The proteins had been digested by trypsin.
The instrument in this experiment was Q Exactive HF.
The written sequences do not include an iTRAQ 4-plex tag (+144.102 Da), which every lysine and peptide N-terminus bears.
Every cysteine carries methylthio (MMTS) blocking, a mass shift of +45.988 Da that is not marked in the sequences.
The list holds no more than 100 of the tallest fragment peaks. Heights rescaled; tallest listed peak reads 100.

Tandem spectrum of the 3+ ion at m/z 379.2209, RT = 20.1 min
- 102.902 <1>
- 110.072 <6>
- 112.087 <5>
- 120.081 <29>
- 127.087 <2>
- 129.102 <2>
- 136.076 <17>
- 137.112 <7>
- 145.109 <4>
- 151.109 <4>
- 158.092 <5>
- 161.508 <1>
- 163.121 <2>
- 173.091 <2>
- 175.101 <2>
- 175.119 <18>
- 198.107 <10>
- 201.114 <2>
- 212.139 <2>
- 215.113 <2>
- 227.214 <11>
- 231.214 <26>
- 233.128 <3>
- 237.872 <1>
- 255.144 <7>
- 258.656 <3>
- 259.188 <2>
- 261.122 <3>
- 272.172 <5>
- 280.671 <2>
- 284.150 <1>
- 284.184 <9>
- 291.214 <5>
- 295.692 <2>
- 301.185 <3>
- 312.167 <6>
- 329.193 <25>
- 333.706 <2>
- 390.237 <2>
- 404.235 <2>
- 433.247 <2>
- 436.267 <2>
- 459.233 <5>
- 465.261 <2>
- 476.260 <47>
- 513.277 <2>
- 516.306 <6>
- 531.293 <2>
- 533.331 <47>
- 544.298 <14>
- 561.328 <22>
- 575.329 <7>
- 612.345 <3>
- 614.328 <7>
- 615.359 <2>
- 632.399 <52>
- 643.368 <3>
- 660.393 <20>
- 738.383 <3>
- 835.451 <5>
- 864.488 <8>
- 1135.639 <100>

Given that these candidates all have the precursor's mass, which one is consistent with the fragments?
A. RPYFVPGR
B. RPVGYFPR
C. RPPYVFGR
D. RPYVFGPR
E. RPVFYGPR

Option D: RPYVFGPR. Ion matches (b and y): 8 for A, 6 for B, 4 for C, 12 for D and 8 for E.

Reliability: 99%
Fragment annotation: 632.399 -> a4, 476.260 -> y4, 533.331 -> a3, 120.081 -> F immonium, 329.193 -> y3, 561.328 -> b3, 660.393 -> b4, 175.119 -> y1, 136.076 -> Y immonium, 544.298 -> b3-NH3, 864.488 -> b6, 575.329 -> y5, 255.144 -> y2-NH3, 312.167 -> y3-NH3, 459.233 -> y4-NH3, 272.172 -> y2, 112.087 -> R-NH3 immonium, 158.092 -> y1-NH3, 835.451 -> y7, 145.109 -> intact tag, 151.109 -> b1 2+, 261.122 -> internal PY, 738.383 -> y6, 233.128 -> internal PY-CO, 643.368 -> b4-NH3, 404.235 -> b5 2+